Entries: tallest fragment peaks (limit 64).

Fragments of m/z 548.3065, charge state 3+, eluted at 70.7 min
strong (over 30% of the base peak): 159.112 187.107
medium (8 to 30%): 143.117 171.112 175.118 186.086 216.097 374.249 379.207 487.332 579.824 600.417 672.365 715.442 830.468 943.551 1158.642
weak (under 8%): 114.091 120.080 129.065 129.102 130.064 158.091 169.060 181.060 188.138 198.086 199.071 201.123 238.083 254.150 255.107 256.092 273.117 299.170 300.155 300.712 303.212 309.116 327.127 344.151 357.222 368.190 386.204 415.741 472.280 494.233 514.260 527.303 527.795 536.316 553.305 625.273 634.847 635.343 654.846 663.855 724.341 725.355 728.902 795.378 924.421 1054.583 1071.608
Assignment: SVLGQSQLDDLLAKR (confidence 99%)
Formula: C70H123N21O24
Calculated monoisotopic mass: 1641.9050 Da
Explained intensity: 80%
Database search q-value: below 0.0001
Protein's organism: Nitrospira moscoviensis
Precursor neutral mass: 1641.898 Da
Order not shown by the fragments: S1-V2, G4-Q5
Labelled peaks: internal LG-CO (143.117), y1-NH3 (158.091), a2 (159.112), internal LG (171.112), y1 (175.118), internal GQ (186.086), b2 (187.107), internal QS-H2O (198.086), internal QS (216.097), internal GQS-H2O (255.107), internal GQS (273.117), internal LGQ (299.170), y5(2+) (300.712), y2 (303.212), y3-NH3 (357.222), y3 (374.249), internal LGQS (386.204), y7(2+) (415.741), y8(2+) (472.280), y4 (487.332), y9-H2O(2+) (527.303), y9-NH3(2+) (527.795), y10(2+) (579.824), y5 (600.417), y11-H2O(2+) (634.847), y11-NH3(2+) (635.343), y12-NH3(2+) (663.855), y12(2+) (672.365), y6 (715.442), y13(2+) (728.902), y7 (830.468), y8 (943.551), y9-NH3 (1054.583), y9 (1071.608), y10 (1158.642)

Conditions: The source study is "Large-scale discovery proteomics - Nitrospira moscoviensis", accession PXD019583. Sample species: Nitrospira moscoviensis. Recorded for this sample: run type: fraction series; strain: M-1; genome: NZ_CP011801.1; material: cells; medium: NOB mineral salts medium with nitrite; setting: membrane bioreactor, steady state; extract: soluble protein fraction, high pH reversed-phase fractionated; fraction: high pH fraction 6. The protein sample was treated with trypsin for digestion. The instrument was Q Exactive.